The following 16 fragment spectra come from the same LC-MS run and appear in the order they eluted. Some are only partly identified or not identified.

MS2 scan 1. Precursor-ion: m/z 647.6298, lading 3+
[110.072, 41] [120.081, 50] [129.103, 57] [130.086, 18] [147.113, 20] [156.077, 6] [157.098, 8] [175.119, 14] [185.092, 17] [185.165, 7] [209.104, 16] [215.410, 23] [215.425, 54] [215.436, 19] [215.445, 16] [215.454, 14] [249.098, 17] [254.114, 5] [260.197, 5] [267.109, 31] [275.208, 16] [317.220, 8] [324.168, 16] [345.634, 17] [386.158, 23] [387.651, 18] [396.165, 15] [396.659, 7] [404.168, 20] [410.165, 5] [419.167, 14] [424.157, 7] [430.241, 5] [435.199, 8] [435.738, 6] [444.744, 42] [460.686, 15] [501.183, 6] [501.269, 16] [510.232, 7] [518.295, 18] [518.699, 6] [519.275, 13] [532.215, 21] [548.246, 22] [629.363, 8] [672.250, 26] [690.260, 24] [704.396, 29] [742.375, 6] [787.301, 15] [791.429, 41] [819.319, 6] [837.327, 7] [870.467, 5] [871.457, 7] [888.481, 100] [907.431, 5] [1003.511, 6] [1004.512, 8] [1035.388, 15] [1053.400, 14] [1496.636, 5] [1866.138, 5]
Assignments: nothing assigned
Top candidate: none found

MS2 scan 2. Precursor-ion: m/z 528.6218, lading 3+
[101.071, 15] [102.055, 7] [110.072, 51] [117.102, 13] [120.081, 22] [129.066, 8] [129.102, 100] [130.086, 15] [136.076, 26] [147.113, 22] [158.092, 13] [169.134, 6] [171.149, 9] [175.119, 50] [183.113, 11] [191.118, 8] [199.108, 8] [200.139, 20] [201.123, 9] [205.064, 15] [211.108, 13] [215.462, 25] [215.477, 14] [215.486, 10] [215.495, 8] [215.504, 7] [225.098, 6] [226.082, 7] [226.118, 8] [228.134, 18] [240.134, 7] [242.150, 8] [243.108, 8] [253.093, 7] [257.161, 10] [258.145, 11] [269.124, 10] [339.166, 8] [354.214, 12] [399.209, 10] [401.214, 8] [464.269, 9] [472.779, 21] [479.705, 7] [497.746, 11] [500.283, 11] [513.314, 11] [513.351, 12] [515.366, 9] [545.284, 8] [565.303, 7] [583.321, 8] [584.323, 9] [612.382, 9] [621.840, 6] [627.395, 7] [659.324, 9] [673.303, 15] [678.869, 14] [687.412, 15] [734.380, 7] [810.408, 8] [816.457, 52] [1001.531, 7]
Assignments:
* 147.113 = y1 +K
* 1001.531 = y8
* 565.303 = y9^2 +Q
* 621.840 = y10^2 +L
* 678.869 = y11^2 +N
* 228.134 = b2 +VQ
* 583.321 = b5 +NLQ
* 129.102 = y1-H2O
* 130.086 = y1-NH3
* 257.161 = y2-H2O
* 258.145 = y2-NH3
* 734.380 = y12-NH3^2
* 211.108 = b2-NH3
* 200.139 = a2
* 101.071 = imm Q
* 102.055 = imm E
Top candidate: VQNLQVERENVQK
Confidence in the match: 90%

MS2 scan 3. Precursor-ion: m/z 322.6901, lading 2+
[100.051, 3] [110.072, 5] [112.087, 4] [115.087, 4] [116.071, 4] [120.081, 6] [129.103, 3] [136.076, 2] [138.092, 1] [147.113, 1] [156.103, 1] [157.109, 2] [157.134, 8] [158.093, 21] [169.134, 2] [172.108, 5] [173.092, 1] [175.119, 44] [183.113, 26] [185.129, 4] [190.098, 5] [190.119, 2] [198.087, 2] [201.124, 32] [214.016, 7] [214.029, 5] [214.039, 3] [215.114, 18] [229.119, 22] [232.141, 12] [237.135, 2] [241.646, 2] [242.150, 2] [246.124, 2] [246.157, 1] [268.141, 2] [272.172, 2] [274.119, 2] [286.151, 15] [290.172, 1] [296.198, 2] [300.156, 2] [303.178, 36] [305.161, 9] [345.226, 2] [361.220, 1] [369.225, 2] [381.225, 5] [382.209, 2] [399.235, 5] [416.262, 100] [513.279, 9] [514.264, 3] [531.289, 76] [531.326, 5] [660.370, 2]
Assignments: nothing assigned
Top candidate: not identified

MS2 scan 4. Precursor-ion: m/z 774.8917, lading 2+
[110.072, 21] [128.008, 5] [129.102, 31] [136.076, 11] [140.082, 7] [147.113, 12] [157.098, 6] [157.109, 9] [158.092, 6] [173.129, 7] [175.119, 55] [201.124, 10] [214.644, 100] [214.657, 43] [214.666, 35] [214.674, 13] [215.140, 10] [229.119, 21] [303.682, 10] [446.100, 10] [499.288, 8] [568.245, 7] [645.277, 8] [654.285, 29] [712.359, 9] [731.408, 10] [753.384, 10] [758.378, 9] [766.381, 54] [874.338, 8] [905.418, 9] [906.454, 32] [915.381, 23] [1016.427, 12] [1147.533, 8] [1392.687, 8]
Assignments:
* 175.119 = y1 +R
* 1392.687 = y11
* 905.418 = b7
* 1147.533 = b9 +LE
* 157.109 = y1-H2O
* 158.092 = y1-NH3
* 766.381 = precursor-NH3^2
* 136.076 = imm Y
Top candidate: RQYAEQELEQVR
Confidence in the match: 85%

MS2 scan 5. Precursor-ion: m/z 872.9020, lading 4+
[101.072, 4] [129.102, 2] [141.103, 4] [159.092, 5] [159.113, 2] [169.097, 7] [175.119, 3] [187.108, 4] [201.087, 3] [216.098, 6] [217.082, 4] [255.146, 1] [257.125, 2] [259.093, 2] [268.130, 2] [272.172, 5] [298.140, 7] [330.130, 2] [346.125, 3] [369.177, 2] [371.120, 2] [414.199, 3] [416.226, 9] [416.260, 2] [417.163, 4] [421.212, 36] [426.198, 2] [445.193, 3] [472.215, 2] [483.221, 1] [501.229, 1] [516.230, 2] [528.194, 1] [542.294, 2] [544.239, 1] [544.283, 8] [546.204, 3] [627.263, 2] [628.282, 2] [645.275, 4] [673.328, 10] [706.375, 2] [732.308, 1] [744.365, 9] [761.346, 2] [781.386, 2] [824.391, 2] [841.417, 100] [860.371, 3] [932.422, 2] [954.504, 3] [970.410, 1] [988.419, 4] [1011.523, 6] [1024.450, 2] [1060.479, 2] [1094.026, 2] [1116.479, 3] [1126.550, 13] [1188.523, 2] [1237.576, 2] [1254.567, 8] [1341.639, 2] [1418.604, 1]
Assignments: nothing assigned
Top candidate: no peptide assigned

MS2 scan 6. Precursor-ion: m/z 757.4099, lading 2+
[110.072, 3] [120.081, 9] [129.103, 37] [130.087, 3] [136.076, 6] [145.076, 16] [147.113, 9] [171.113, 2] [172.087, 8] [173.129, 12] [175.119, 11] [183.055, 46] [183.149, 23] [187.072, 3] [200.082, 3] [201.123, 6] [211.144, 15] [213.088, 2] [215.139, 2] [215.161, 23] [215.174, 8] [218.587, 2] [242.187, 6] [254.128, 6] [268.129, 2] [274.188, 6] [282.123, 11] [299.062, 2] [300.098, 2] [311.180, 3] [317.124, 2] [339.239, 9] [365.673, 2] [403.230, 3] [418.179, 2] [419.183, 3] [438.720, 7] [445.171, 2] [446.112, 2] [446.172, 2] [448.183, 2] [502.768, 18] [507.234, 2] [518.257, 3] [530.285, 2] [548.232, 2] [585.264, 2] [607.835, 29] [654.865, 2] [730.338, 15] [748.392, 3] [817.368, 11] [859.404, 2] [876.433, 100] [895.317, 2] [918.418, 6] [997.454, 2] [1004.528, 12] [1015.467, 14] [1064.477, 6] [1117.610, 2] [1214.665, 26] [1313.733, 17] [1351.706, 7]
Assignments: nothing assigned
Top candidate: unidentified

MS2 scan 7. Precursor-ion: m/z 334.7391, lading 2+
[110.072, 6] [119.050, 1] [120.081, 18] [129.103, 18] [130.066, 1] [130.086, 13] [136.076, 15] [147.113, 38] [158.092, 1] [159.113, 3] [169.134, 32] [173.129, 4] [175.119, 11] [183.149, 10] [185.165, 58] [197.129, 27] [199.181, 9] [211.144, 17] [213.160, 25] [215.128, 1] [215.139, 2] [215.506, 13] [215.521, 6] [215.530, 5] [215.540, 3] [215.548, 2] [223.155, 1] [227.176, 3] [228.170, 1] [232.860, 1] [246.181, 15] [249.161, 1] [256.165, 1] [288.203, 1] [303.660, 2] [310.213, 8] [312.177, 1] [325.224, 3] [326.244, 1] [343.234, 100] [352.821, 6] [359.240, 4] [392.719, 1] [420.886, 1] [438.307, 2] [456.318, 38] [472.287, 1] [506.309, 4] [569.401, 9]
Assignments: nothing assigned
Top candidate: unknown

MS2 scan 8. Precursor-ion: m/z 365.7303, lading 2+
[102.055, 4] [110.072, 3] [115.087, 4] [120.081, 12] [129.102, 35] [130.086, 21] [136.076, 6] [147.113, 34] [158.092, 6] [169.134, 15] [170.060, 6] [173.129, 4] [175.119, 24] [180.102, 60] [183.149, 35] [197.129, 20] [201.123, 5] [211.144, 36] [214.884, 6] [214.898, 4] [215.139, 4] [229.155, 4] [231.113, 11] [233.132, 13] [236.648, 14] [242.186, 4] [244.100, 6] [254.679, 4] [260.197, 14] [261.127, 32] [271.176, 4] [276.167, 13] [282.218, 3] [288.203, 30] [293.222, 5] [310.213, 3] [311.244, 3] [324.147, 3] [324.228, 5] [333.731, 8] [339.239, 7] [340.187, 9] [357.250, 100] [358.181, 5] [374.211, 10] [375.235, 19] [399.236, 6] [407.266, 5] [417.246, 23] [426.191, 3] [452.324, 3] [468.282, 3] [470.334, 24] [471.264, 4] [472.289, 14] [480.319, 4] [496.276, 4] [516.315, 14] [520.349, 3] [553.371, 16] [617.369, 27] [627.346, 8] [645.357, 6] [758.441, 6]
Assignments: nothing assigned
Top candidate: not identified

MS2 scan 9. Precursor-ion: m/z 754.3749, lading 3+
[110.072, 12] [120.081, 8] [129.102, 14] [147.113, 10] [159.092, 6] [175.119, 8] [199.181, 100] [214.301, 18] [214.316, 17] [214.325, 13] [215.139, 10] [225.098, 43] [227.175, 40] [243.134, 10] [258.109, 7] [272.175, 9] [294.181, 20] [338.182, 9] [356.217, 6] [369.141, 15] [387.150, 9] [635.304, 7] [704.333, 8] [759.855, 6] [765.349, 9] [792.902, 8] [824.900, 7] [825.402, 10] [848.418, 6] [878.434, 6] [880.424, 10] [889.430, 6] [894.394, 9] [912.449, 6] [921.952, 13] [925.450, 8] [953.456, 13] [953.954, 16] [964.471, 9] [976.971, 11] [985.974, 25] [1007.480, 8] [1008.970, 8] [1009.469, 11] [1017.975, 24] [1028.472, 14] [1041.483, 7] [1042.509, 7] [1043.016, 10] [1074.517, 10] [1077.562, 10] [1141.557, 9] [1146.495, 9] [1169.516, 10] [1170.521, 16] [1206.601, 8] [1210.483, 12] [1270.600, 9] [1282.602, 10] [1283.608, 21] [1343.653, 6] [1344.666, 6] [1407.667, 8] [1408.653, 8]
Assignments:
* 147.113 = y1 +K
* 294.181 = y2 +F
* 1028.472 = y8
* 1141.557 = y9 +I
* 1270.600 = y10 +E
* 1407.667 = y11 +H
* 704.333 = y11^2
* 824.900 = y13^2 +LQ
* 953.456 = y15^2 +EQ
* 1017.975 = y16^2 +E
* 1074.517 = y17^2 +L
* 227.175 = b2 +LL
* 356.217 = b3 +E
* 129.102 = y1-H2O
* 635.304 = y5-CH4SO
* 964.471 = y8-CH4SO
* 1077.562 = y9-CH4SO
* 1206.601 = y10-CH4SO
* 1343.653 = y11-CH4SO
* 759.855 = y12-NH3^2
* 792.902 = y13-CH4SO^2
* 880.424 = y14-NH3^2
* 985.974 = y16-CH4SO^2
* 1008.970 = y16-H2O^2
* 1009.469 = y16-NH3^2
* 199.181 = a2
* 215.139 = internal LE-CO
* 243.134 = internal LE
* 258.109 = internal EQ
* 369.141 = internal EEQ-H2O
* 387.150 = internal EEQ
* 110.072 = imm H
* 120.081 = imm F
* 825.402 = y13^2 iso1
* 953.954 = y15^2 iso1
* 1344.666 = y11-CH4SO iso1
Top candidate: LLEEQLQHEISNKM(+15.99)EEFK
Confidence in the match: 99%

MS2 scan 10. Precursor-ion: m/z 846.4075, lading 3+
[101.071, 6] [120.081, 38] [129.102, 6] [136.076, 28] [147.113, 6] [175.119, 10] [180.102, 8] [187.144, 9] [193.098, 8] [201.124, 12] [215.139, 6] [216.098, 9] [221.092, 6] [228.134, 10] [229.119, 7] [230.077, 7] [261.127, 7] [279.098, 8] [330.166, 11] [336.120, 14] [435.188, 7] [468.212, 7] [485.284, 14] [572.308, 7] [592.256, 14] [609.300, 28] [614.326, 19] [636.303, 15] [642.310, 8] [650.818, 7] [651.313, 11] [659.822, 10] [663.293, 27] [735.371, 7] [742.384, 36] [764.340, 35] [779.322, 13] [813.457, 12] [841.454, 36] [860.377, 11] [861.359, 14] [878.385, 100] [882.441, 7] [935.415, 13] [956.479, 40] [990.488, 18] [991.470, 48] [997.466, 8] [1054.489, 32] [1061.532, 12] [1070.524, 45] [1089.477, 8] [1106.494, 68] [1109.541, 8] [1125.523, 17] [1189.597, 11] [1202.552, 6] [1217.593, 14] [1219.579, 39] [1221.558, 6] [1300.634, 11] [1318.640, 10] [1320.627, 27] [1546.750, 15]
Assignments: nothing assigned
Top candidate: none found
Several fragments fit a peptide of similar m/z: IM(+15.99)QSSSEVGYDAMAGDFVNM(+15.99)VEK, 3+, precursor 847.37. Ions: y1 147.113, b2 261.127, y5 636.303, y6 735.371, b7 779.322, y7 882.441, b9 935.415, y8 997.466, y9 1054.489, y10 1125.523

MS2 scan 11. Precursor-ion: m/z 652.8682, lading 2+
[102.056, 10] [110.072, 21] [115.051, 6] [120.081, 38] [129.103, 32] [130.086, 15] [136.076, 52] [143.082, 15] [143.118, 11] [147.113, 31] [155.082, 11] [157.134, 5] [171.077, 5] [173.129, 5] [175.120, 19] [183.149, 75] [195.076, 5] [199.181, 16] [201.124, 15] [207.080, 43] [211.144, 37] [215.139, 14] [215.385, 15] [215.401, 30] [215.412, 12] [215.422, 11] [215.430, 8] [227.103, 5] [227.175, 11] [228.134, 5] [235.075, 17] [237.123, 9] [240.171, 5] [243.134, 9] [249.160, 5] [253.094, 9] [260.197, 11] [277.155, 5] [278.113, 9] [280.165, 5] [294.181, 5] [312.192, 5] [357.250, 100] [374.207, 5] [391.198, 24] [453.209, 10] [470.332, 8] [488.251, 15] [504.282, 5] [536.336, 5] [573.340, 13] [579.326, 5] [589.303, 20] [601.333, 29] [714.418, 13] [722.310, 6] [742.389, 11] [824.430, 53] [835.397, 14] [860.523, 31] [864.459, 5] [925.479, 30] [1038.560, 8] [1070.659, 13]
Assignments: nothing assigned
Top candidate: unassigned

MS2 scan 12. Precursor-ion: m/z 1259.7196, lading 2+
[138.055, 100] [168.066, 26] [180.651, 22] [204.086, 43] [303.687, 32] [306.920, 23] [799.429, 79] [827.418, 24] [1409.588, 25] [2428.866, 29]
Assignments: nothing assigned
Top candidate: unknown

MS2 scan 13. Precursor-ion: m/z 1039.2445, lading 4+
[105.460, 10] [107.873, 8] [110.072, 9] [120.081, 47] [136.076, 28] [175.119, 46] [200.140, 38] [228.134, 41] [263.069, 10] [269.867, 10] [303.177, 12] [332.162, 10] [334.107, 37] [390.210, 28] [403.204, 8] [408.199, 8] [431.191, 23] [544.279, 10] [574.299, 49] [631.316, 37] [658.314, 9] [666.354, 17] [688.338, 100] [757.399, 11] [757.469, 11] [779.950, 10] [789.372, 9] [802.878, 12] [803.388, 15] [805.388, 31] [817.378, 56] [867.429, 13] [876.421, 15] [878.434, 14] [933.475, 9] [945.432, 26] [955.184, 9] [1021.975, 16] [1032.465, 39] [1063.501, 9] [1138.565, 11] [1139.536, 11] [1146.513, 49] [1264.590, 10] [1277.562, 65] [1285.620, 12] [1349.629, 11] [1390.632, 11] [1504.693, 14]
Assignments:
* 175.119 = y1 +R
* 303.177 = y2 +Q
* 390.210 = y3 +S
* 574.299 = y5 +PS
* 631.316 = y6 +G
* 688.338 = y7 +G
* 817.378 = y8 +E
* 945.432 = y9 +Q
* 1032.465 = y10 +S
* 1146.513 = y11 +N
* 1277.562 = y12 +M
* 1390.632 = y13 +I
* 1504.693 = y14 +N
* 228.134 = b2 +QV
* 431.191 = b4-NH3
* 544.279 = b5-NH3
* 658.314 = b6-NH3
* 805.388 = b7-NH3
* 876.421 = b8-NH3
* 1349.629 = b12-NH3
* 200.140 = a2
* 332.162 = internal AM(+15.99)L
* 408.199 = internal M(+15.99)LF
* 120.081 = imm F
* 136.076 = imm Y
Top candidate: QVYGLNFASKEEATTFSNAM(+15.99)LFALNIMNSQEGGPSSQR
Confidence in the match: 90%

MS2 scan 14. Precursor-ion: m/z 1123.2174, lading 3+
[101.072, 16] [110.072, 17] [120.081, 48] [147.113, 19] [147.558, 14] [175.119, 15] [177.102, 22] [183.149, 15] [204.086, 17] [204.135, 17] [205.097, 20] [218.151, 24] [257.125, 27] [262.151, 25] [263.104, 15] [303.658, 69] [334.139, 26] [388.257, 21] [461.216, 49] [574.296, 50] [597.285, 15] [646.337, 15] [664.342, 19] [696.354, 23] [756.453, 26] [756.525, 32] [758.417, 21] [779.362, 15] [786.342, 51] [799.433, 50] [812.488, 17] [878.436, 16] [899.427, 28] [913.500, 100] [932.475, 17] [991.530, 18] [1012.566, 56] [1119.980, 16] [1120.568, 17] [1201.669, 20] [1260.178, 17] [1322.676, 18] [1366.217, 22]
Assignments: nothing assigned
Top candidate: no confident match

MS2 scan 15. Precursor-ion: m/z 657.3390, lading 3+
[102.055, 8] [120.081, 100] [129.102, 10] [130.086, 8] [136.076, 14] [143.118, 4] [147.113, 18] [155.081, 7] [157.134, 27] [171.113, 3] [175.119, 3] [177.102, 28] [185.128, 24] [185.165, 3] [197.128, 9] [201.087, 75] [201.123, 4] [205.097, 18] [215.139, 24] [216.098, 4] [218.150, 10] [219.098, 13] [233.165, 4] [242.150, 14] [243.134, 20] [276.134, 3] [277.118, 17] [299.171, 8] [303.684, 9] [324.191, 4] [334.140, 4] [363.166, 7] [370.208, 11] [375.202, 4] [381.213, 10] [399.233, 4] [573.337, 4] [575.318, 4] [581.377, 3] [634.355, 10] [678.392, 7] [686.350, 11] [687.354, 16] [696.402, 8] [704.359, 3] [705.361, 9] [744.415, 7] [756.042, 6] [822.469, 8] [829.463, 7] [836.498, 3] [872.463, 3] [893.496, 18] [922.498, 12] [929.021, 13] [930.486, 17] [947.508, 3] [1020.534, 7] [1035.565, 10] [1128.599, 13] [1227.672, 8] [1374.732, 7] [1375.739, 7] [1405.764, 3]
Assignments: nothing assigned
Top candidate: no peptide assigned

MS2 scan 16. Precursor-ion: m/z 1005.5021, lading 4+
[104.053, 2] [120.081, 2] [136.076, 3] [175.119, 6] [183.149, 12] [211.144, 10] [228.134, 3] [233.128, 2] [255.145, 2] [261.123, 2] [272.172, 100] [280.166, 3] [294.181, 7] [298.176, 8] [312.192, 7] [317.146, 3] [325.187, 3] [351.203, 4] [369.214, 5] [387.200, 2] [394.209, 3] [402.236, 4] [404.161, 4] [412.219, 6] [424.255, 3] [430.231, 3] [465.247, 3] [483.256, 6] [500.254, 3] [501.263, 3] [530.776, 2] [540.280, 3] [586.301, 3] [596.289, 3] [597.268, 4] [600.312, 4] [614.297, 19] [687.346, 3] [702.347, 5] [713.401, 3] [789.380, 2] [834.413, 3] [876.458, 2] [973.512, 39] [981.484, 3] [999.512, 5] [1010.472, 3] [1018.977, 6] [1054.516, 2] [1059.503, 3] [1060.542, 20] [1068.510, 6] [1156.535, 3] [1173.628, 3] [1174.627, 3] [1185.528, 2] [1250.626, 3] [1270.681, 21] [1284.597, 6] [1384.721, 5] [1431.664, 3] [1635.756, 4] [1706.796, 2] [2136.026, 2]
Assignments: nothing assigned
Top candidate: unidentified

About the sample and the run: Monoclonal antibodies were used to immunoprecipitate their target proteins from cell culture extracts, maize or zebrafish tissue lysates. The specific bands, identified by comparison with a negative antibody control on SDS-PAGE and Western blot, were excised and analysed by LC-MS/MS to identify the antigen. Sample conditions: material: SDS-PAGE gel band of immunoprecipitate; treatment: immunoprecipitation with monoclonal antibody; extract: antibody pull-down, in-gel digest. Protease used: trypsin. Note that fragmentation was by HCD.